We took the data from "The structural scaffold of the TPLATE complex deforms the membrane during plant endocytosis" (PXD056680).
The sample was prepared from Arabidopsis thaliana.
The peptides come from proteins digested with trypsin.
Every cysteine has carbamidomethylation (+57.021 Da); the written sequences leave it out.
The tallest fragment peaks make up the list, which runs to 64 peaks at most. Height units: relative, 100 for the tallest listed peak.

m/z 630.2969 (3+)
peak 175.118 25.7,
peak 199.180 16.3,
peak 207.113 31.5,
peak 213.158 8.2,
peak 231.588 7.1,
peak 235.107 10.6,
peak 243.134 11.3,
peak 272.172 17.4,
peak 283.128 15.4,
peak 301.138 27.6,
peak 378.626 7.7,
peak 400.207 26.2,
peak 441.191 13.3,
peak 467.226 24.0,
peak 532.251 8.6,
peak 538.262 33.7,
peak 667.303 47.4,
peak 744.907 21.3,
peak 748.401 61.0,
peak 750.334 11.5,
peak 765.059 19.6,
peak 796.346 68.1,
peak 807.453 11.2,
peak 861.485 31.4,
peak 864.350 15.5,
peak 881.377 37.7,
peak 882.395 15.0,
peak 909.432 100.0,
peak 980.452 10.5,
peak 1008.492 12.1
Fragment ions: {"175.118": "y1", "467.226": "y3", "538.262": "y4", "667.303": "y5", "796.346": "y6", "909.432": "y7", "1008.492": "y8", "235.107": "b2", "881.377": "b8", "980.452": "b9", "864.350": "b8-NH3", "207.113": "a2", "213.158": "int VL", "243.134": "int LE"}
Best match: SFDQFANAVLEEAYER, probability 99%
PTMs: none
Calculated monoisotopic mass: 1887.8639 Da
Precursor mass error: +2.6 ppm
Share of listed intensity explained: 58%
Precursor neutral mass: 1887.869 Da
Order taken from the database: S1-F2, D3-A8, Y14-E15